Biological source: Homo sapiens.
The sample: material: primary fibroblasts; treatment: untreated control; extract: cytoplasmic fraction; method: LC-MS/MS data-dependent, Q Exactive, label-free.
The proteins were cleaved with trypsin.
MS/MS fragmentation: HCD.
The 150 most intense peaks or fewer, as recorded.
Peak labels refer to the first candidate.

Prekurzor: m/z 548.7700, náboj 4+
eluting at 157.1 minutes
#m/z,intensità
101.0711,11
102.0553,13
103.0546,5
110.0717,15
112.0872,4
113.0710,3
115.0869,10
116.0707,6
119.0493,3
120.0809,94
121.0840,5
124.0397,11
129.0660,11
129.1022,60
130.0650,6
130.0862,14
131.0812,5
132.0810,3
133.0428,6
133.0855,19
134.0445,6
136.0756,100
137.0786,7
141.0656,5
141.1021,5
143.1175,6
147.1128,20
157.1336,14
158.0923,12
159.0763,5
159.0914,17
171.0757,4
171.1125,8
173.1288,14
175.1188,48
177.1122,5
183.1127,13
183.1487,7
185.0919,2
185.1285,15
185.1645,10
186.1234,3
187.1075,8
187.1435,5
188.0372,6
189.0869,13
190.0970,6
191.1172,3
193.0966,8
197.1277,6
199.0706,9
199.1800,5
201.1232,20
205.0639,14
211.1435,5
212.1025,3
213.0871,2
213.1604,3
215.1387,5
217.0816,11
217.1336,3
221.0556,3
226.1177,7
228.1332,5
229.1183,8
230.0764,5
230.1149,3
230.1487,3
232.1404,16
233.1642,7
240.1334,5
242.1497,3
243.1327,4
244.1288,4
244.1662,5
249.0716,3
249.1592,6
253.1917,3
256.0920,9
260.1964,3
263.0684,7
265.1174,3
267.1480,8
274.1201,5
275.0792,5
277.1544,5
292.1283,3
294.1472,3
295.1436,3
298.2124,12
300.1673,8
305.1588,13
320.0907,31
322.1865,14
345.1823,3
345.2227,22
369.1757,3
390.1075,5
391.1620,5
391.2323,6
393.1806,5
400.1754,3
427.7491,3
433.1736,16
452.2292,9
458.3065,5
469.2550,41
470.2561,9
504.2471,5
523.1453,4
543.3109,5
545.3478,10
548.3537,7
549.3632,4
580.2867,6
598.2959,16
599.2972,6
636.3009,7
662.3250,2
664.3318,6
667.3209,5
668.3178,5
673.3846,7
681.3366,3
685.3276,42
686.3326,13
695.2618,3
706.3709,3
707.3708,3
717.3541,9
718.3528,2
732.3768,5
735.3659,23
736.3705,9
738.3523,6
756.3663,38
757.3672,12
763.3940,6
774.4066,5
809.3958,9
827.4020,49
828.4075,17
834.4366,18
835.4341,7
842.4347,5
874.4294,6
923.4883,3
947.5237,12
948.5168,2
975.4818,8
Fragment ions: 175.1188 is y1+ +R, 322.1865 is y2+ +F, 469.2550 is y3+ +F, 598.2959 is y4+ +E, 685.3276 is y5+ +S, 756.3663 is y6+ +A, 827.4020 is y7+ +A, 129.0660 is b2+ +AG, 292.1283 is b3+ +Y, 393.1806 is b4+ +T, 636.3009 is b6+ +DK, 735.3659 is b7+ +V, 834.4366 is b8+ +V, 947.5237 is b9+ +I, 158.0923 is y1-NH3+, 305.1588 is y2-NH3+, 452.2292 is y3-NH3+, 580.2867 is y4-H2O+, 667.3209 is y5-H2O+, 738.3523 is y6-H2O+, 809.3958 is y7-H2O+, 274.1201 is b3-H2O+, 717.3541 is b7-H2O+, 101.0711 is a2+, 707.3708 is a7+, 131.0812 is internal-AS-CO, 141.0656 is internal-AS-H2O, 143.1175 is internal-IG-CO, 159.0763 is internal-AS, 171.1125 is internal-IG, 185.1645 is internal-VI-CO, 189.0869 is internal-TD-CO, 199.0706 is internal-TD-H2O, 205.0639 is internal-GM[Oxidation], 212.1025 is internal-AAS-H2O, 213.1604 is internal-VI, 217.0816 is internal-TD, 230.1149 is internal-AAS, 242.1497 is internal-VAA, 244.1288 is internal-DK, 263.0684 is internal-M[Oxidation]D, 265.1174 is internal-YT, 267.1480 is internal-FF-CO, 295.1436 is internal-FF, 320.0907 is internal-GM[Oxidation]D, 433.1736 is internal-IGM[Oxidation]D, 102.0553 is immonium E, 112.0872 is immonium R-NH3, 120.0809 is immonium F, 136.0756 is immonium Y, 121.0840 is immonium F M+1, 137.0786 is immonium Y M+1, 470.2561 is y3+ M+1, 599.2972 is y4+ M+1, 686.3326 is y5+ M+1, 718.3528 is b7-H2O+ M+1, 736.3705 is b7+ M+1, 757.3672 is y6+ M+1, 828.4075 is y7+ M+1, 835.4341 is b8+ M+1
Leading candidate: AGYTDKVVIGM[Oxidation]DVAASEFFR
Assignment confidence: strong, 90%
Theoretical neutral mass: 2191.0620 Da; Mass error: -5.0 ppm